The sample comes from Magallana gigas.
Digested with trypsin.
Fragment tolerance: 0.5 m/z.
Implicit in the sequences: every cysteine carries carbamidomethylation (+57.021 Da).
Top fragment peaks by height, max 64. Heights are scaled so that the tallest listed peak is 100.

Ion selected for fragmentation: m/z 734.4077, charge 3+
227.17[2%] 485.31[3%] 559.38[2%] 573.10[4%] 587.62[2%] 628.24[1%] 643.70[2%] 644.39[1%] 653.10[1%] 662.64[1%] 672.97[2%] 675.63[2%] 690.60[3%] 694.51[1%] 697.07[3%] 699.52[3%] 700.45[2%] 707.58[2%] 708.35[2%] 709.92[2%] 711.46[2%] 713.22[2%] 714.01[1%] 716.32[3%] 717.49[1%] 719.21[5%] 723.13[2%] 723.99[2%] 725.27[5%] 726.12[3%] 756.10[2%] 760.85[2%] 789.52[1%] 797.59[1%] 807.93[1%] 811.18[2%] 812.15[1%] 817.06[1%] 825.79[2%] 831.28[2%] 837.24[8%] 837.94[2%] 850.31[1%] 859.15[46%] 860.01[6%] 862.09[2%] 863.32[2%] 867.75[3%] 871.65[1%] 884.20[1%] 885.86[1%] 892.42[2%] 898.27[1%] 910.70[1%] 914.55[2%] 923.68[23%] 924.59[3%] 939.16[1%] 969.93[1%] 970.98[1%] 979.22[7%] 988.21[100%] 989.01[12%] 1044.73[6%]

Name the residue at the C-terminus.
Lysine (K).

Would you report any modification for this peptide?
No, there is none to report.

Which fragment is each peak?
587.62  y10²⁺
725.27  y12²⁺
859.15  y15²⁺
573.10  y15³⁺
923.68  y16²⁺
988.21  y17²⁺
1044.73  y18²⁺
227.17  b2
485.31  b4
914.55  y16-H2O²⁺

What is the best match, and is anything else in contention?
1. LLEEPVAYIRDDIDSILVK | firm

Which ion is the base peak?
You are looking at y17²⁺ at m/z 988.21, which corresponds to the last 17 residues (EEPVAYIRDDIDSILVK), charge 2+.

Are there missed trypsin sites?
1 (after R10).

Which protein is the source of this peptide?
Novel STAND NTPase 3 domain-containing protein (A0A8W8KJN8), residues 433 to 451.